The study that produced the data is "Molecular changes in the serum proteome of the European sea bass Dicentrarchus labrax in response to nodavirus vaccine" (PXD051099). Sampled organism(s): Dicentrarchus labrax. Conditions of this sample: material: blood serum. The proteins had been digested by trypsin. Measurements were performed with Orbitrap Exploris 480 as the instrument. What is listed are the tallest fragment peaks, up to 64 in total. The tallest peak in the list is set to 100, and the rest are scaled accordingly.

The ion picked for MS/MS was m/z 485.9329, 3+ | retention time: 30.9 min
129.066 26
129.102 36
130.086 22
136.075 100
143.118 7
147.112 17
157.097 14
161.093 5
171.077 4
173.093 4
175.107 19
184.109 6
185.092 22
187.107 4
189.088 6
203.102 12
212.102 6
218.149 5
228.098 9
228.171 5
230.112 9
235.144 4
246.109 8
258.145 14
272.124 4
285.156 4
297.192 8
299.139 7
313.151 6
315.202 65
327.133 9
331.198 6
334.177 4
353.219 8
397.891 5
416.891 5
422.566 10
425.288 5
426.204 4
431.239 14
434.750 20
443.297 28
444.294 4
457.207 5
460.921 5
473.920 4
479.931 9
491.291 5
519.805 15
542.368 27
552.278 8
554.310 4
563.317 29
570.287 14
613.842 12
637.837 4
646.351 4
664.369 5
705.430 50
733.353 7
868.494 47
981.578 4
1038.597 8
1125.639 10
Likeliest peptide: GATTSGLYYVKPAK
Confidence: 99%
Calculated monoisotopic mass: 1454.7769 Da | Intensity explained: 87% | Bonds covered: 12 of 13 | Neutral mass: 1454.777 Da | Residues the ladder does not order: G1-A2
Annotation: 147.112 is y1+ | 218.149 is y2+ | 315.202 is y3+ | 443.297 is y4+ | 542.368 is y5+ | 705.430 is y6+ | 353.219 is y6++ | 868.494 is y7+ | 434.750 is y7++ | 981.578 is y8+ | 491.291 is y8++ | 1038.597 is y9+ | 519.805 is y9++ | 1125.639 is y10+ | 563.317 is y10++ | 613.842 is y11++ | 664.369 is y12++ | 129.066 is b2+ | 230.112 is b3+ | 129.102 is y1-H2O+ | 130.086 is y1-NH3+ | 297.192 is y3-H2O+ | 425.288 is y4-H2O+ | 554.310 is y10-H2O++ | 212.102 is b3-H2O+ | 313.151 is b4-H2O+ | 457.207 is b6-H2O+ | 570.287 is b7-H2O+ | 733.353 is b8-H2O+ | 479.931 is prec-H2O+++ | 161.093 is TS-CO internal | 171.077 is TS-H2O internal | 173.093 is AT internal | 175.107 is TT-CO internal | 185.092 is TT-H2O internal | 189.088 is TS internal | 203.102 is TT internal | 228.098 is TSG-H2O internal | 228.171 is VK internal | 246.109 is TSG internal | 258.145 is SGL internal | 299.139 is YY-CO internal | 327.133 is YY internal | 334.177 is GLY internal | 426.204 is YYV internal | 136.075 is imm Y